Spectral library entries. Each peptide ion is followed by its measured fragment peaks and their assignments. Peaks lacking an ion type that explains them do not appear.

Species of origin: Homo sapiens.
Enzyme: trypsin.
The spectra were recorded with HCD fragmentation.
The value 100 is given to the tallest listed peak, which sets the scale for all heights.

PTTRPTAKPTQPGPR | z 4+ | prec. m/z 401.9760
155.082	3	internal-PG
171.112	18	a2
175.118	8	y1
181.097	4	b2-H2O
199.107	10	b2
213.626	14	y4^2+
255.144	8	y2-NH3
268.648	2	b5-NH3^2+
272.171	7	y2
329.193	12	y3
359.200	4	internal-TTR
363.200	8	b7^2+
376.704	8	y7^2+
397.719	4	prec-NH3^4+
397.969	2	prec-NH3^4+ M+1
409.219	8	y4-NH3
426.245	100	y4
469.593	2	y13^3+
469.931	3	y13^3+ M+1
503.281	16	y14^3+
503.614	16	y14^3+ M+1
537.272	8	y5-NH3
554.302	4	y5
734.397	2	y7-H2O
752.400	13	y7
Probability: 0.99

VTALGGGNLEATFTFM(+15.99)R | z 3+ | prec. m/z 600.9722
115.051	4	internal-GG
120.082	71	imm. F
145.098	12	internal-TA-CO
155.082	3	internal-TA-H2O
157.134	17	internal-AL-CO
172.073	9	internal-GN
173.093	13	internal-TA
173.129	41	a2
175.120	25	y1
183.114	98	b2-H2O
185.130	3	internal-AL
201.124	31	b2
215.140	3	internal-LE-CO
221.129	37	internal-TF-CO
228.135	7	internal-NL
229.095	10	internal-GGN
231.113	3	internal-TF-H2O
243.135	4	internal-LE
249.124	11	internal-TF
254.151	100	b3-H2O
258.157	12	y2-CH4SO
272.161	20	b3
285.156	3	internal-GNL
286.116	10	internal-GGGN
286.178	4	internal-TAL
322.156	9	y2
357.251	19	a4
385.247	9	b4
405.226	41	y3-CH4SO
442.267	3	b5
469.225	32	y3
506.275	80	y4-CH4SO
538.300	4	b7-H2O
570.274	75	y4
652.341	11	b8-H2O
653.342	66	y5-CH4SO
670.354	24	b8
717.344	34	y5
754.393	40	y6-CH4SO
765.428	8	b9-H2O
766.415	9	b9-NH3
783.443	14	b9
818.394	25	y6
825.428	39	y7-CH4SO
871.408	16	y7-H2O
889.425	19	y7
894.470	3	b10-H2O
954.470	9	y8-CH4SO
1000.457	11	y8-H2O
1018.479	10	y8
Probability: 0.99

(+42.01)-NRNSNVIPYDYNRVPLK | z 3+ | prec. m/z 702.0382
129.102	8	y1-H2O
130.086	6	y1-NH3
136.075	3	imm. Y
147.113	15	y1
183.147	3	internal-IP-CO
202.082	2	internal-NS
211.144	3	internal-IP
305.638	9	b5-H2O^2+
314.643	21	b5^2+
357.249	15	y3
364.178	14	b6^2+
376.153	7	internal-PYD
420.721	2	b7^2+
445.271	4	y7^2+
514.237	3	b4
624.326	2	y10-NH3^2+
628.279	52	b5
632.836	55	y10^2+
699.351	15	a6
727.347	99	b6
812.440	11	a7
840.432	55	b7
874.430	11	b14^2+
889.531	7	y7
965.521	4	y16-H2O^2+
979.493	11	b16^2+
1004.548	12	y8
1167.617	14	y9
1264.668	100	y10
Probability: 0.99